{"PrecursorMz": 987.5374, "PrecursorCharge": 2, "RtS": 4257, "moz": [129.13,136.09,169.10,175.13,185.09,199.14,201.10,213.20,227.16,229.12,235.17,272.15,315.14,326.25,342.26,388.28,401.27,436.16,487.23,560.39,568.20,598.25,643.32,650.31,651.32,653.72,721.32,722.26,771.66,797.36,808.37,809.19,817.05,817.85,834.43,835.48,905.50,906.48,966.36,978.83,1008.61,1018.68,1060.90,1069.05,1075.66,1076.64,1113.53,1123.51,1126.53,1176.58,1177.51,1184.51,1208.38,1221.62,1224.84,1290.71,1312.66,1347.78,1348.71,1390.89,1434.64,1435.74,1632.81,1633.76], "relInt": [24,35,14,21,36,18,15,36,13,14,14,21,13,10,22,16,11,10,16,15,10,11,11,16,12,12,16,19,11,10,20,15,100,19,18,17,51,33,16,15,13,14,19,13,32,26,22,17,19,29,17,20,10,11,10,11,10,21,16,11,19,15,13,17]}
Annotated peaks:
175.13,y1
388.28,y4
487.23,y5
650.31,y6
721.32,y7
834.43,y8
905.50,y9
1018.68,y10
1075.66,y11
1176.58,y12
1290.71,y13
1347.78,y14
1434.64,y15
1632.81,y17
817.05,y17++
213.20,b2
342.26,b3
229.12,y2-NH3
1123.51,b12-NH3
185.09,a2
978.83,prec-H2O++
136.09,immonium Y
906.48,y9 M+1
1076.64,y11 M+1
1177.51,y12 M+1
1348.71,y14 M+1
1435.74,y15 M+1
Top candidate: LVEPTSGNTGIALAYVAAAR, probability 99%
PTMs: none; Chemical formula: C87H144N24O28; Theoretical neutral mass: 1973.0582 Da; Precursor mass error: +1.0 ppm; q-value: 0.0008; Precursor neutral mass: 1973.060 Da; Stretches of unproven order: L1-V2, P4-T5

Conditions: Digestion was done with trypsin. The fragmentation method was HCD, and the measurements were made on Orbitrap Fusion. The fragment scans are low resolution (about ±0.5 m/z).